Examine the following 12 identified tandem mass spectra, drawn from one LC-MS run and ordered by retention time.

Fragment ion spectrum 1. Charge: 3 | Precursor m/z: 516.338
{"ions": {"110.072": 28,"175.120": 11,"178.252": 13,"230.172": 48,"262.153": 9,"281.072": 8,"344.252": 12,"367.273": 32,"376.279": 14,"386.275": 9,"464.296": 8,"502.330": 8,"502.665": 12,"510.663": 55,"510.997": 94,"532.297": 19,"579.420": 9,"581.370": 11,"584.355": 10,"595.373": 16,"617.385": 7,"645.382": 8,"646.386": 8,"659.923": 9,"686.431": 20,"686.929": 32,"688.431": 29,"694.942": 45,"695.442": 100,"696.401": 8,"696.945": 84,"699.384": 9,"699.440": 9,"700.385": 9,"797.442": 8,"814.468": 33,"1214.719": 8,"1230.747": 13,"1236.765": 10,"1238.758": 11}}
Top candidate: (+229.16)-RALEDK(+229.16)K(+229.16) (confidence 95%)
PTMs: a TMT 6/10/11-plex tag on the N-terminus, a TMT 6/10/11-plex tag on K6 and a TMT 6/10/11-plex tag on K7
Chemical formula: C60[13C]12H126N15[15N]3O18
Fragment annotation: whole tag 230.172, y(2) 2+ 367.273, y(1) 376.279, b(1) 386.275, parent-NH3 3+ 510.663, parent-NH3 3+ isotope 510.997, y(6) 2+ 581.370, b(4) 699.440, b(5)-NH3 797.442, b(5) 814.468

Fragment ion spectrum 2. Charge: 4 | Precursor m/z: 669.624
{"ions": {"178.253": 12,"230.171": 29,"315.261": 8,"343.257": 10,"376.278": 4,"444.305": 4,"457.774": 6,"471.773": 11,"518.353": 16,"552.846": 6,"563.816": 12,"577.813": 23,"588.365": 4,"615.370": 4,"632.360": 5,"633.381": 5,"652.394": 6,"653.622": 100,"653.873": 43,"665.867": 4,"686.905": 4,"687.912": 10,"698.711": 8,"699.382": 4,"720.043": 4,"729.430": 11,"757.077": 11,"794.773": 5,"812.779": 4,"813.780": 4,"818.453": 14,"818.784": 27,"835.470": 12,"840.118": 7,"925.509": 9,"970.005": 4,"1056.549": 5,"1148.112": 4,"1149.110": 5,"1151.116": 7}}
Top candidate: (+229.16)-ITGGGGGGRPDM(+15.99)AQAGGK(+229.16)DAAK(+229.16) (confidence 99%)
PTMs: a TMT 6/10/11-plex tag on the N-terminus, oxidation on M12, a TMT 6/10/11-plex tag on K18 and a TMT 6/10/11-plex tag on K22
Chemical formula: C103[13C]12H194N31[15N]3O36S
Fragment annotation: whole tag 230.171, a(1) 315.261, b(1) 343.257, y(1) 376.278, b(2) 444.305, b(9) 2+ 471.773, y(3) 518.353, y(7) 2+ 552.846, b(11) 2+ 577.813, y(8) 2+ 588.365, b(5) 615.370, y(4) 633.381, y(9) 2+ 652.394, parent-CH4SO 4+ 653.622, parent-CH4SO 4+ isotope 653.873, y(10) 2+ 687.912, b(19) 3+ 720.043, b(9)-NH3 925.509

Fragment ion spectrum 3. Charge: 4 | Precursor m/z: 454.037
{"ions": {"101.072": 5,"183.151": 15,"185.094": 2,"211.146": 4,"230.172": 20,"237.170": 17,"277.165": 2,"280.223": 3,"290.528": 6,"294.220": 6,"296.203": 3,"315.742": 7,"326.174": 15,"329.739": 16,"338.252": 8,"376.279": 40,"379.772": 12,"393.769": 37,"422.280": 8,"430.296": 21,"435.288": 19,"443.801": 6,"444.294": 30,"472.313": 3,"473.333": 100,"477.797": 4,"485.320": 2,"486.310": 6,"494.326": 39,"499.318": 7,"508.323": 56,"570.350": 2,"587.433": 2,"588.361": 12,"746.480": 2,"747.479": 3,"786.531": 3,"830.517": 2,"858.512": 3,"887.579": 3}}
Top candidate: (+229.16)-K(+229.16)AQTQPLDPK(+229.16) (confidence 99%)
PTMs: a TMT 6/10/11-plex tag on the N-terminus, a TMT 6/10/11-plex tag on K1 and a TMT 6/10/11-plex tag on K10
Chemical formula: C73[13C]12H144N17[15N]3O22
Fragment annotation: imm(Q) 101.072, PL-CO internal 183.151, PL internal 211.146, whole tag 230.172, y(2) 2+ 237.170, b(1) 2+ 294.220, PLD internal 326.174, b(2) 2+ 329.739, y(1) 376.279, b(3) 2+ 393.769, b(4)-H2O 2+ 435.288, b(4) 2+ 444.294, y(2) 473.333, b(5)-H2O 2+ 499.318, b(5) 2+ 508.323, y(3)-H2O 570.350, b(1) 587.433, y(3) 588.361, b(3) 786.531, b(4) 887.579

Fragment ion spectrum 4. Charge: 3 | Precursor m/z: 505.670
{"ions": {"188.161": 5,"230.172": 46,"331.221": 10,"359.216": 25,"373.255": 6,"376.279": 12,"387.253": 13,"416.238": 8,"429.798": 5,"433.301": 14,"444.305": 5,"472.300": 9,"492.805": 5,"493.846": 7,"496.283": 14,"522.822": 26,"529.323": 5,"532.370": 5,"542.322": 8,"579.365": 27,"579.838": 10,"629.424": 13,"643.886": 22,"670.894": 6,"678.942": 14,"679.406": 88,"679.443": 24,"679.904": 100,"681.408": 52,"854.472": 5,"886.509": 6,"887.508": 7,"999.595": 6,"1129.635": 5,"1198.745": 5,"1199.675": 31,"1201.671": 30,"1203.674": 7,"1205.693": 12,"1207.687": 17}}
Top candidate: (+229.16)-GELPGVK(+229.16)K(+229.16) (confidence 90%)
PTMs: a TMT 6/10/11-plex tag on the N-terminus, a TMT 6/10/11-plex tag on K7 and a TMT 6/10/11-plex tag on K8
Chemical formula: C61[13C]12H126N13[15N]3O17
Fragment annotation: whole tag 230.172, y(1) 376.279, b(2) 416.238, y(5) 2+ 493.846, b(3) 529.323

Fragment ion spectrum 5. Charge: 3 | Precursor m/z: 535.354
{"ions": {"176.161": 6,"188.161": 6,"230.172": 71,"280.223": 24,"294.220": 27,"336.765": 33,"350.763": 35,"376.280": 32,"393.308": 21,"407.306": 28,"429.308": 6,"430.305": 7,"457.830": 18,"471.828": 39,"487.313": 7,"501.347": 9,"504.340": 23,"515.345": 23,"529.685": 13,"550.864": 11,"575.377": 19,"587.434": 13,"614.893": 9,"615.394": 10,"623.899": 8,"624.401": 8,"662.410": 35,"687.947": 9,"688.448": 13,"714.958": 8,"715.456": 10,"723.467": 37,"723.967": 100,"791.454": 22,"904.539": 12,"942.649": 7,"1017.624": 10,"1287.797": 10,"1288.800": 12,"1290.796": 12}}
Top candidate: (+229.16)-K(+229.16)LLESAQK(+229.16) (confidence 99%)
PTMs: a TMT 6/10/11-plex tag on the N-terminus, a TMT 6/10/11-plex tag on K1 and a TMT 6/10/11-plex tag on K8
Chemical formula: C64[13C]12H133N14[15N]3O19
Fragment annotation: whole tag 230.172, b(1) 2+ 294.220, b(2) 2+ 350.763, y(1) 376.280, b(3) 2+ 407.306, b(4) 2+ 471.828, y(2)-NH3 487.313, y(2) 504.340, b(5) 2+ 515.345, parent-NH3 3+ 529.685, b(6) 2+ 550.864, y(3) 575.377, b(1) 587.434, b(7) 2+ 614.893, b(7) 2+ isotope 615.394, y(4) 662.410, y(5) 791.454, y(6) 904.539, b(4) 942.649, y(7) 1017.624

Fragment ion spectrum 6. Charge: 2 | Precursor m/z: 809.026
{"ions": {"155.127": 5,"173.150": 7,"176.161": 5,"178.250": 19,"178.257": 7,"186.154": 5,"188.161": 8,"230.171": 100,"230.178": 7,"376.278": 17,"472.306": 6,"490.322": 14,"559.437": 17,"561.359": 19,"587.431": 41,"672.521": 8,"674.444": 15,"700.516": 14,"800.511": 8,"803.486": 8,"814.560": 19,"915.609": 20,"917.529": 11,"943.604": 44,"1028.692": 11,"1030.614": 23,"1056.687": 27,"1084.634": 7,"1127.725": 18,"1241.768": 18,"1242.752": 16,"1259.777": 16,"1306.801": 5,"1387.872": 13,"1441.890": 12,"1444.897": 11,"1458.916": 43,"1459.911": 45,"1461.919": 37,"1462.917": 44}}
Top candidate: (+229.16)-K(+229.16)LNELANK(+229.16) (confidence 99%)
PTMs: a TMT 6/10/11-plex tag on the N-terminus, a TMT 6/10/11-plex tag on K1 and a TMT 6/10/11-plex tag on K8
Chemical formula: C64[13C]12H132N15[15N]3O19
Fragment annotation: whole tag 230.171, y(1) 376.278, b(4) 2+ 472.306, y(2) 490.322, a(1) 559.437, y(3) 561.359, b(1) 587.431, a(2) 672.521, y(4) 674.444, b(2) 700.516, parent-NH3 2+ 800.511, y(5) 803.486, b(3) 814.560, a(4) 915.609, y(6) 917.529, b(4) 943.604, a(5) 1028.692, y(7) 1030.614, b(5) 1056.687, b(6) 1127.725, b(7) 1241.768

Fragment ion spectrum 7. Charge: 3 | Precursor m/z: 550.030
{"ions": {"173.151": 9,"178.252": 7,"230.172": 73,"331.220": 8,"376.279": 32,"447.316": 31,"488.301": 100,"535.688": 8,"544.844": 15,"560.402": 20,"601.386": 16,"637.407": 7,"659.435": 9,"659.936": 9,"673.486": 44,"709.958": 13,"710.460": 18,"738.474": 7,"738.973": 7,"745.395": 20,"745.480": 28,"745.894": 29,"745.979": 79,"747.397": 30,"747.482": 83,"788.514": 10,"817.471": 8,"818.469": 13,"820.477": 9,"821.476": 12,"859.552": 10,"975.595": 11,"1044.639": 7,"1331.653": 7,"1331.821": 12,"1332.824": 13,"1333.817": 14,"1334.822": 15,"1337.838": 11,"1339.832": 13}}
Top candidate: (+229.16)-TTK(+229.16)ADLLAK(+229.16) (confidence 99%)
PTMs: a TMT 6/10/11-plex tag on the N-terminus, a TMT 6/10/11-plex tag on K3 and a TMT 6/10/11-plex tag on K9
Chemical formula: C66[13C]12H137N14[15N]3O20
Fragment annotation: whole tag 230.172, b(1) 331.220, y(1) 376.279, y(2) 447.316, b(5) 2+ 488.301, b(6) 2+ 544.844, y(3) 560.402, b(7) 2+ 601.386, y(8) 2+ 659.435, y(8) 2+ isotope 659.936, y(4) 673.486, y(5) 788.514, y(6) 859.552, b(5) 975.595

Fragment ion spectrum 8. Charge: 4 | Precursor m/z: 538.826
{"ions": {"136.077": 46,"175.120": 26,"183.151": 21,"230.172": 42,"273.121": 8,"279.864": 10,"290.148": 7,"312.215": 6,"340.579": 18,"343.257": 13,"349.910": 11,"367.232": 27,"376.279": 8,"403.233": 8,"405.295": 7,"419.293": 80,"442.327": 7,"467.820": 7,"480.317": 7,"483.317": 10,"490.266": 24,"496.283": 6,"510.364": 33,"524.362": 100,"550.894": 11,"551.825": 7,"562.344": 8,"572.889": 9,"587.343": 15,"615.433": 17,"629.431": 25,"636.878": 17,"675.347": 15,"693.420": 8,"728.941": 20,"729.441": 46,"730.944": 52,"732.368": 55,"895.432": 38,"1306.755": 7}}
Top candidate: (+229.16)-HIK(+229.16)PLPIYGGQSIDR (confidence 99%)
PTMs: a TMT 6/10/11-plex tag on the N-terminus and a TMT 6/10/11-plex tag on K3
Chemical formula: C93[13C]8H164N24[15N]2O25
Fragment annotation: imm(Y) 136.077, y(1) 175.120, whole tag 230.172, y(2)-NH3 273.121, b(3) 3+ 279.864, y(2) 290.148, b(4) 3+ 312.215, b(5) 3+ 349.910, b(1) 367.232, y(3) 403.233, b(3) 2+ 419.293, b(4) 2+ 467.820, b(2) 480.317, y(4) 490.266, b(5) 2+ 524.362, b(6) 2+ 572.889, b(7) 2+ 629.431, y(6) 675.347, y(7) 732.368, y(8) 895.432

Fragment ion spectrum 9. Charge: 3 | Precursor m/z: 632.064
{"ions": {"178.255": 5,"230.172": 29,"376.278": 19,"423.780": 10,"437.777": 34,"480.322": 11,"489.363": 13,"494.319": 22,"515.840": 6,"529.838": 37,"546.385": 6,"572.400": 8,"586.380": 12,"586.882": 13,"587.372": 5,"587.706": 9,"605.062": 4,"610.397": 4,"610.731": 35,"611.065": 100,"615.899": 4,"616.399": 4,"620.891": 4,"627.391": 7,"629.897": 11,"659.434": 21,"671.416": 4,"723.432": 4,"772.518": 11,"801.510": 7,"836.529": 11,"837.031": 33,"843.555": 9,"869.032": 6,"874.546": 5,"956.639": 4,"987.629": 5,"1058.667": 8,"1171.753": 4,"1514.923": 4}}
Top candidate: (+229.16)-GK(+229.16)TEIALSM(+15.99)LK(+229.16) (confidence 99%)
PTMs: a TMT 6/10/11-plex tag on the N-terminus, a TMT 6/10/11-plex tag on K2, oxidation on M9 and a TMT 6/10/11-plex tag on K11
Chemical formula: C76[13C]12H155N16[15N]3O23S
Fragment annotation: whole tag 230.172, y(1) 376.278, b(4) 2+ 437.777, y(2) 489.363, b(5) 2+ 494.319, b(6) 2+ 529.838, y(3)-CH4SO 572.400, b(7) 2+ 586.380, b(7) 2+ isotope 586.882, parent-CH4SO 3+ 610.731, b(8)-H2O 2+ 620.891, b(8) 2+ 629.897, y(4)-CH4SO 659.434, y(4) 723.432, y(5)-CH4SO 772.518, y(6)-CH4SO 843.555, b(4) 874.546, y(7)-CH4SO 956.639, b(5) 987.629, b(6) 1058.667, b(7) 1171.753

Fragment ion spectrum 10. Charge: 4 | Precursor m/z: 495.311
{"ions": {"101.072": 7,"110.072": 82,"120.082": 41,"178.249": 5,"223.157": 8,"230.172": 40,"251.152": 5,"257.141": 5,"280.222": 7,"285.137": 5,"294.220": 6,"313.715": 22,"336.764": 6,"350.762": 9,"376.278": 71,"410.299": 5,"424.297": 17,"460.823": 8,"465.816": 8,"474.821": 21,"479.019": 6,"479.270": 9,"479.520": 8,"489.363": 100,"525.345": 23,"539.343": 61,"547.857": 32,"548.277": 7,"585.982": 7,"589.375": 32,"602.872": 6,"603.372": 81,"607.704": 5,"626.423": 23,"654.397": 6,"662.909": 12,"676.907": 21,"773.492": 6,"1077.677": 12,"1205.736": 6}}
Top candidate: (+229.16)-K(+229.16)IFTEQFHLK(+229.16) (confidence 99%)
PTMs: a TMT 6/10/11-plex tag on the N-terminus, a TMT 6/10/11-plex tag on K1 and a TMT 6/10/11-plex tag on K10
Chemical formula: C86[13C]12H155N18[15N]3O21
Fragment annotation: imm(Q) 101.072, imm(H) 110.072, imm(F) 120.082, HL-CO internal 223.157, whole tag 230.172, HL internal 251.152, FH-CO internal 257.141, FH internal 285.137, b(1) 2+ 294.220, y(3) 2+ 313.715, b(2) 2+ 350.762, y(1) 376.278, b(3) 2+ 424.297, b(4)-H2O 2+ 465.816, b(4) 2+ 474.821, y(2) 489.363, b(5) 2+ 539.343, b(6) 2+ 603.372, y(3) 626.423, b(7) 2+ 676.907, y(4) 773.492, b(5) 1077.677, b(6) 1205.736

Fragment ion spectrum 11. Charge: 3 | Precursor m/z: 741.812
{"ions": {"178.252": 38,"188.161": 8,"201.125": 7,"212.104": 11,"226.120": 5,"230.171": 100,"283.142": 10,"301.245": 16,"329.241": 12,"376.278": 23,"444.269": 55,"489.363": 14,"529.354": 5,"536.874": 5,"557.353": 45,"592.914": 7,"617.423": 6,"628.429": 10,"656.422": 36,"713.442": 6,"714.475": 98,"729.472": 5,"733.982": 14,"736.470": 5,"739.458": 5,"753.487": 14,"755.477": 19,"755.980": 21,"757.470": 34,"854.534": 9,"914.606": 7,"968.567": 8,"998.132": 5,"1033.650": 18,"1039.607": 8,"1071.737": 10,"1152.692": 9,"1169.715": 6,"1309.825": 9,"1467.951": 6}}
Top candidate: (+229.16)-VDLVTPNALK(+229.16)PQIK(+229.16) (confidence 99%)
PTMs: a TMT 6/10/11-plex tag on the N-terminus, a TMT 6/10/11-plex tag on K10 and a TMT 6/10/11-plex tag on K14
Chemical formula: C94[13C]12H182N21[15N]3O26
Fragment annotation: VT internal 201.125, PN internal 212.104, PQ internal 226.120, whole tag 230.171, PNA internal 283.142, a(1) 301.245, b(1) 329.241, y(1) 376.278, b(2) 444.269, y(2) 489.363, a(3) 529.354, b(3) 557.353, y(6) 2+ 592.914, y(3) 617.423, y(7) 2+ 628.429, b(4) 656.422, y(4) 714.475, a(5) 729.472, y(9) 2+ 733.982, b(5)-H2O 739.458, PNALK(+229.16) internal 753.487, b(10) 2+ 755.477, b(10) 2+ isotope 755.980, b(5) 757.470, b(7) 968.567, b(8) 1039.607, y(5) 1071.737, b(9) 1152.692

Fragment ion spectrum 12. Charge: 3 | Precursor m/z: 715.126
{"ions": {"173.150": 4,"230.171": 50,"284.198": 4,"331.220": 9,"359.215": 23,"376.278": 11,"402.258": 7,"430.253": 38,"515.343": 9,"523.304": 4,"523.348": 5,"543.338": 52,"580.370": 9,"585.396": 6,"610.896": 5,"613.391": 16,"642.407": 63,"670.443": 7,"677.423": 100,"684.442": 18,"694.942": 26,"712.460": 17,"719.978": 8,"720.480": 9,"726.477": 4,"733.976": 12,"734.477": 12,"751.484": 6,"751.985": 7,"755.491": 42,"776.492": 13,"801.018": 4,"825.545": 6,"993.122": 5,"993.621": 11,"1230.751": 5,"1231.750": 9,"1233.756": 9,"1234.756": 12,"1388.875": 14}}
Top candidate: (+229.16)-EAIVIPASK(+229.16)VPGFK(+229.16) (confidence 99%)
PTMs: a TMT 6/10/11-plex tag on the N-terminus, a TMT 6/10/11-plex tag on K9 and a TMT 6/10/11-plex tag on K14
Chemical formula: C93[13C]12H174N19[15N]3O24
Fragment annotation: whole tag 230.171, AIV internal 284.198, a(1) 331.220, b(1) 359.215, y(1) 376.278, a(2) 402.258, b(2) 430.253, a(3) 515.343, y(2) 523.348, b(3) 543.338, y(3) 580.370, y(7) 2+ 610.896, PASK(+229.16) internal 613.391, b(4) 642.407, y(4) 677.423, b(9) 2+ 684.442, y(9) 2+ 694.942, PASK(+229.16)V internal 712.460, b(10) 2+ 733.976, b(10) 2+ isotope 734.477, y(10) 2+ 751.484, y(10) 2+ isotope 751.985, b(5) 755.491, y(5) 776.492, y(11) 2+ 801.018, y(9) 1388.875

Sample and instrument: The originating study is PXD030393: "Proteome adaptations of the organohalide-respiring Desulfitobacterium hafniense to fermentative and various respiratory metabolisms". Organism: Desulfitobacterium hafniense DCB-2. The sample: strain: DCB-2; material: cells; extract: OFF-Gel peptide fraction; fraction: 11. Digestion of the proteins employed trypsin. Run on Orbitrap Fusion Lumos, fragmented with HCD.